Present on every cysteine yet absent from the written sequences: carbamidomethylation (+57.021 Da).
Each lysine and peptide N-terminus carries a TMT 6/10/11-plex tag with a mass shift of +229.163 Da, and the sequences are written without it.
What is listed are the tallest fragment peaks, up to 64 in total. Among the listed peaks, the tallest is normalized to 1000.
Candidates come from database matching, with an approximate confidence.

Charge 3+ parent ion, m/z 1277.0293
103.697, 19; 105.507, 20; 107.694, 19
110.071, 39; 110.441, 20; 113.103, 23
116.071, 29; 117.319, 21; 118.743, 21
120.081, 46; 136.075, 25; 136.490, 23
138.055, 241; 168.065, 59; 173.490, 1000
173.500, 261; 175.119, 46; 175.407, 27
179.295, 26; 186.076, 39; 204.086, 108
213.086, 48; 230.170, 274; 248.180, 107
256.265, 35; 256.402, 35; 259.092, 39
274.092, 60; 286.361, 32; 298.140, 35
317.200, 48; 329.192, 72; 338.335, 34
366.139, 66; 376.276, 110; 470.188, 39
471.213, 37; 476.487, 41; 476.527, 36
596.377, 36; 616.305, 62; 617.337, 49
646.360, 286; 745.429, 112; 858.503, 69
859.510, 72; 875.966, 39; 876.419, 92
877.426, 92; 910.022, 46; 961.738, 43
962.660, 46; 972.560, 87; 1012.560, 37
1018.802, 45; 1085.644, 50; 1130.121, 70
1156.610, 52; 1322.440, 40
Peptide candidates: {"SITDVINIGIGGSDLGPLMVTEALKPYSAEGPR": 0.90}
Modifications: only the fixed ones
Calculated monoisotopic mass: 3828.0749 Da
Precursor error: -2.3 ppm
Explained intensity: 31%
Cleavages seen: 11 of 32
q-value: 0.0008
Observed mass: 3828.066 Da
Order not shown by the fragments: I2-D4, G9-L24, P26-Y27, S28-E30, G31-P32
Assignments:
136.075	immonium Y
175.119	y_1
230.170	whole tag
317.200	b_1
329.192	y_3
616.305	y_6
617.337	y_9²⁺
646.360	b_4
745.429	b_5
858.503	b_6
859.510	b_6 isotope
876.419	y_8
877.426	y_8 isotope
972.560	b_7
1085.644	b_8

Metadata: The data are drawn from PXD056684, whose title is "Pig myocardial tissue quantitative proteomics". The sample comes from Sus scrofa domesticus. Digested with trypsin. MS instrument: Orbitrap Fusion | fragmentation: HCD.